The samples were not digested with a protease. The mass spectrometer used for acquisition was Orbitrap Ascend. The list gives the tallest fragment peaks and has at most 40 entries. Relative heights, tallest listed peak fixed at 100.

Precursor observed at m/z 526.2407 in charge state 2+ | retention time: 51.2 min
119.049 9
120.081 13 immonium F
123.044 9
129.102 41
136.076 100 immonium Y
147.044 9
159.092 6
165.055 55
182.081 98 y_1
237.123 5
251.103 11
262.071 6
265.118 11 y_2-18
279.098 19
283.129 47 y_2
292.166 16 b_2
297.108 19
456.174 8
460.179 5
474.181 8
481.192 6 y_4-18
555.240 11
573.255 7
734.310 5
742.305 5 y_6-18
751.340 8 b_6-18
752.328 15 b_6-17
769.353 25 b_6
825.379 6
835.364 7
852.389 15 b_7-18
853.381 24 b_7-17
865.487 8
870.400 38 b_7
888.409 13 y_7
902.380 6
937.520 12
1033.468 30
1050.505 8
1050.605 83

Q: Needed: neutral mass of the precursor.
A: Result 1050.467 Da; calc: (m/z − 1.00728) × 2.

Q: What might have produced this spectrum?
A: YKFNSETY (confident, 99%)

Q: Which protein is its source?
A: Ectoderm-neural cortex protein 1 (ENC1, O14682), residues 509 to 516.

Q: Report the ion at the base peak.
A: The annotation at m/z 136.076 is immonium Y, which stands for the immonium ion of tyrosine.